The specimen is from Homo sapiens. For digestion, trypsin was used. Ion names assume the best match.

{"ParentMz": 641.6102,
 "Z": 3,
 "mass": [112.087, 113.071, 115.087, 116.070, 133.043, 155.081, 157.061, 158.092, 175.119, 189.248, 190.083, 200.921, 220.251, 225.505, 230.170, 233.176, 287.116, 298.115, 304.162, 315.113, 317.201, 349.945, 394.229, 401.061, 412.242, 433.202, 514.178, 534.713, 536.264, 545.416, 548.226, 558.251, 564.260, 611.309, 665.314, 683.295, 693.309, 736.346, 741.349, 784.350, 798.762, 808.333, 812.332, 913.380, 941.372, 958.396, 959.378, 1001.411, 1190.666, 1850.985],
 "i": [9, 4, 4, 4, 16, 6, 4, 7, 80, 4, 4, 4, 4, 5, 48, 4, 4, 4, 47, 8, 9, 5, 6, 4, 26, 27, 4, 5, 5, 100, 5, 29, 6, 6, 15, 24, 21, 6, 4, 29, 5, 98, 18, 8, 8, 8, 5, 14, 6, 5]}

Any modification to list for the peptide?
Yes, report a TMT 6/10/11-plex tag on the N-terminus, carbamidomethylation on C3 and carbamidomethylation on C8.

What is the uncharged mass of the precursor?
Neutral mass: 1921.809 Da; formula: (m/z − 1.00728) × 3.

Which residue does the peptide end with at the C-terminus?
R = arginine.

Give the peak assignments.
112.087,immonium R-NH3
133.043,immonium C(cam)
155.081,PG internal
158.092,y1-NH3
175.119,y1
230.170,whole tag
304.162,y2
315.113,PGC[Carbamidomethyl] internal
317.201,b1
433.202,y3
536.264,a3
548.226,y4
558.251,y9²⁺
564.260,b3
665.314,a4
683.295,PGC[Carbamidomethyl]PRD internal
693.309,b4
784.350,y6-NH3
808.333,b5
1001.411,y8-NH3

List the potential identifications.
#1 [TMT6plex]-SSC[Carbamidomethyl]EDPGC[Carbamidomethyl]PRDEER | 0.99

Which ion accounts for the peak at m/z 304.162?
m/z 304.162, ion y2, the last 2 residues (ER), charge 1+.

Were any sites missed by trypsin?
Missed cleavages: 1; C-terminal to R10.

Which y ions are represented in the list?
y1, y2, y3, y4 and y9.